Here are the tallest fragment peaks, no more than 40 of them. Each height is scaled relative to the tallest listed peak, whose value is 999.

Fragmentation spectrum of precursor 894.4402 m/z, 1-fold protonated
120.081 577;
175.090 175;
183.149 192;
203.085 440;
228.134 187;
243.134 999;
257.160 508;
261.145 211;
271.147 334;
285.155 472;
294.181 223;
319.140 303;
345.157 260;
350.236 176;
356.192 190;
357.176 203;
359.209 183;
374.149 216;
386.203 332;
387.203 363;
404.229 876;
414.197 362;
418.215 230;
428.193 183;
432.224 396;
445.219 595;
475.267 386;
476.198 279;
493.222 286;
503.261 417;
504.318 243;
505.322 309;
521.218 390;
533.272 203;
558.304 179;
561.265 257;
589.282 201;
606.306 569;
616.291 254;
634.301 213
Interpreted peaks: 261.15 (y2 +EL), 203.09 (b2 +MA), 521.22 (b6), 634.30 (b7 +L), 243.13 (y2-H2O), 616.29 (b7-H2O), 175.09 (a2), 493.22 (a6), 606.31 (a7), 120.08 (imm(F))
Peptide call: MAFGGGLEL
Confidence: high
Share of listed intensity explained: 31%
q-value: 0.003
Protein match: Peroxisomal bifunctional enzyme (EHHADH, Q08426)
Protein positions: 97-105
Precursor neutral mass: 893.433 Da
Residues whose order the peaks leave open: M1-A2, F3-G6, E8-L9

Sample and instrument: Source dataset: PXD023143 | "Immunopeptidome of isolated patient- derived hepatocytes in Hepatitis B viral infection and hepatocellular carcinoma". Sample species: Homo sapiens. Digestion protocol: none (no protease). Instrument = Orbitrap Fusion Lumos; fragmentation = HCD.